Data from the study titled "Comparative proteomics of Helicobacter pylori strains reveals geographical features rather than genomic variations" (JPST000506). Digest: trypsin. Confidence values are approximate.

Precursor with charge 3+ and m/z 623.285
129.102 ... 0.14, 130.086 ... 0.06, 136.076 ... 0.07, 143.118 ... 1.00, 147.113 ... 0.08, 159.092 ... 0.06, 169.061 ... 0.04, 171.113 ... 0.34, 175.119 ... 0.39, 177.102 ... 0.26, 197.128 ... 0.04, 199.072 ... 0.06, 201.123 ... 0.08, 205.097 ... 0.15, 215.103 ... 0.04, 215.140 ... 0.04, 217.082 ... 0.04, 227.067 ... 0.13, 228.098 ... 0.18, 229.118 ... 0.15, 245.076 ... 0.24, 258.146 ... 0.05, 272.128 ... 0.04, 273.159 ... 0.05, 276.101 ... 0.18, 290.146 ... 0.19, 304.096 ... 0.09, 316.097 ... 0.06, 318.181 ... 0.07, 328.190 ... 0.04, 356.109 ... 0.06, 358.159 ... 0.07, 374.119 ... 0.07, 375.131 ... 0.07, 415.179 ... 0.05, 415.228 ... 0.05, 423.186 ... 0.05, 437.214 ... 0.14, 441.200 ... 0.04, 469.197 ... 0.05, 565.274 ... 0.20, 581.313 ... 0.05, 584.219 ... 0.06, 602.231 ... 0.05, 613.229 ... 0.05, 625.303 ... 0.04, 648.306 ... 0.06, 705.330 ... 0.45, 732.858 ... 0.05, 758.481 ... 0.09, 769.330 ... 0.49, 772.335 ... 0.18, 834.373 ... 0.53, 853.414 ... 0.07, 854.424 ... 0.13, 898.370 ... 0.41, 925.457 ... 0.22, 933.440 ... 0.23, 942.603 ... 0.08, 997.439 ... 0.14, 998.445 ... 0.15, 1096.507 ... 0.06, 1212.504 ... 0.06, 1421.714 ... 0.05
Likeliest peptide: GIEDELDVVEGM[+15.9949]QFDR
Confidence in the match: 99%
Modifications: oxidation on M12 | Formula: C78H122N20O31S | Calculated mass: 1866.8306 Da | Share of listed intensity explained: 68% | Bond coverage: 10 of 15 | Taxon: Helicobacter pylori | Residues whose order the peaks leave open: G1-I2, E3-D4, E5-D7, G11-M12
Ion assignments: 175.119 y1+, 290.146 y2+, 437.214 y3+, 565.274 y4+, 769.330 y6+, 898.370 y7+, 997.439 y8+, 1096.507 y9+, 171.113 b2+, 415.179 b4+, 772.335 b7+, 648.306 y5-CH4SO+, 705.330 y6-CH4SO+, 834.373 y7-CH4SO+, 933.440 y8-CH4SO+, 143.118 a2+, 201.123 LD-CO internal, 215.103 DV internal, 217.082 ED-CO internal, 227.067 ED-H2O internal, 229.118 LD internal, 245.076 ED internal, 276.101 M[+15.9949]Q internal, 356.109 EDE-H2O internal, 358.159 IED internal, 374.119 EDE internal, 998.445 y8+ M+1